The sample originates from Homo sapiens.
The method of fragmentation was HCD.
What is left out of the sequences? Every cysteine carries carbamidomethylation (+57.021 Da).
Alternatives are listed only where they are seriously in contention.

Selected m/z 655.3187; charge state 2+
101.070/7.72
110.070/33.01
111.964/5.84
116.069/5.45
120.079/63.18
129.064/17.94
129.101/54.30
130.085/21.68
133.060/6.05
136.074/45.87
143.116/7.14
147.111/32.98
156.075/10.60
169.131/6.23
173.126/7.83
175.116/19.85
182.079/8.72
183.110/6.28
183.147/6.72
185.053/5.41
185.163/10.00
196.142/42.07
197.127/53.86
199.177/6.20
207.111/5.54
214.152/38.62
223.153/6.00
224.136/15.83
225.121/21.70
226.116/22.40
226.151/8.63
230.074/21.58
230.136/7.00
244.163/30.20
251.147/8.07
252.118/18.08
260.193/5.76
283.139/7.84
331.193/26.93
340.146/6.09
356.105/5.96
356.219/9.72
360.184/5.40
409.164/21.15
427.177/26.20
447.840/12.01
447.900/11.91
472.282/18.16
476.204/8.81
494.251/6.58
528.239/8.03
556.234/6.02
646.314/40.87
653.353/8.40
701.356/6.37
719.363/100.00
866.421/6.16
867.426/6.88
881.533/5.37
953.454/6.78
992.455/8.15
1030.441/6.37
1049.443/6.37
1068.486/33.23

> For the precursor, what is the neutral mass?
It comes to 1308.623 Da, via (m/z − 1.00728) × 2.

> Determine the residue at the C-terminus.
Lysine, i.e. K.

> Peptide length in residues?
Peptide length = 11 residues.

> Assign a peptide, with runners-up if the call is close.
QIDSFPQYSPK
Match confidence: confident

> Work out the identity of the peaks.
147.111	y1
244.163	y2
331.193	y3
494.251	y4
719.363	y6
360.184	y6^2
866.421	y7
953.454	y8
1068.486	y9
129.101	y1-H2O
130.085	y1-NH3
226.151	y2-H2O
701.356	y6-H2O
224.136	b2-H2O
225.121	b2-NH3
340.146	b3-NH3
427.177	b4-NH3
1049.443	b9-NH3
101.070	a1
214.152	a2
646.314	parent-H2O^2
226.116	int PQ
476.204	int PQYS
120.079	imm F
136.074	imm Y

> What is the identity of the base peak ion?
The peak at m/z 719.363 belongs to y6, i.e. the last 6 residues (PQYSPK), charge 1+.